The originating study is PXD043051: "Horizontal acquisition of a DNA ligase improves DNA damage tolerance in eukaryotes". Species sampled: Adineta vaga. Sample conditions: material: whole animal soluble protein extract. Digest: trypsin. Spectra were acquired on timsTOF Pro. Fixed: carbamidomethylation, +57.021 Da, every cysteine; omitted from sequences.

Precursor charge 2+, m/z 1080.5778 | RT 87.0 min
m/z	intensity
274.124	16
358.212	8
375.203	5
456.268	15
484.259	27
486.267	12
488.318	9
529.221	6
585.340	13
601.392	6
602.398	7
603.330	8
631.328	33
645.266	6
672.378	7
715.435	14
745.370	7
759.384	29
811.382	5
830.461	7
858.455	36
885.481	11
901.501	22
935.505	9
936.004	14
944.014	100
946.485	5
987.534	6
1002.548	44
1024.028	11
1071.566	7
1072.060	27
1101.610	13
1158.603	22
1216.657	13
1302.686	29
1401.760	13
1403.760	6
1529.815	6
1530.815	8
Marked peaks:
- y5, 601.39
- y6, 715.44
- y8, 901.50
- y9, 1002.55
- y10, 1101.61
- y12, 1302.69
- y13, 1401.76
- y14, 1529.82
- y17^2, 944.01
- y18^2, 1024.03
- b2, 274.12
- b4, 484.26
- b5, 631.33
- b6, 759.38
- b7, 858.46
- b10, 1158.60
- y17-NH3^2, 935.51
- a4, 456.27
- a5, 603.33
- a7, 830.46
- precursor-H2O^2, 1071.57
- precursor-NH3^2, 1072.06
- int PIF, 358.21
- int FQV, 375.20
- int PIFQV, 585.34
- y17-NH3^2 iso1, 936.00
- y14 iso1, 1530.82
Peptide: LCPIFQVSNVTGENLDLLK
Estimated confidence: confident
Molecular formula: C96H158N24O30S | Mass error: +5.3 ppm | Bond coverage: 11 of 18 | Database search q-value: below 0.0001 | Stretches of unproven order: P3-I4, S8-N9, G12-E13, L15-K19